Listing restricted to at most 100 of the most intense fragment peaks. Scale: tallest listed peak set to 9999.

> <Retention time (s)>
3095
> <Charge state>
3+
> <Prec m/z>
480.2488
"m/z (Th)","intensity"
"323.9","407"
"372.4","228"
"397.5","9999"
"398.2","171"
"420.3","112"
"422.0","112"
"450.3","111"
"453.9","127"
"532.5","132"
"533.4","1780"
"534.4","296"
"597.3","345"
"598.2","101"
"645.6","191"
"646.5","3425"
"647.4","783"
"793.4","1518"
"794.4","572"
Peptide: [+304.2054]-DLLPVM[+15.9949]C[+57.0215]DR, firm
Elemental formula: C53[13C]7H103N16[15N]O19S2; Calculated mass: 1437.7263 Da; Intensity explained: 96%; Backbone bonds with an ion: 6 of 8; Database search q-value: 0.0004; Residues whose order the peaks leave open: C7-R9
Ions assigned:
450.3 → y3+
597.3 → y4+
793.4 → y6+
397.5 → y6++
420.3 → b1+
533.4 → b2+
646.5 → b3+
323.9 → b3++
372.4 → b4++
534.4 → b2+ isotope
598.2 → y4+ isotope
647.4 → b3+ isotope
794.4 → y6+ isotope

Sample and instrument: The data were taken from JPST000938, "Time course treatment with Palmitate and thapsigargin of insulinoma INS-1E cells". Source species: Rattus rattus. Sample conditions: material: INS-1E insulinoma cells; strain: INS-1E. Enzyme used for proteolysis: trypsin. The measurements used LTQ Orbitrap Velos as the mass spectrometer and CID for fragmentation. Fragment m/z values are accurate only to about 0.5.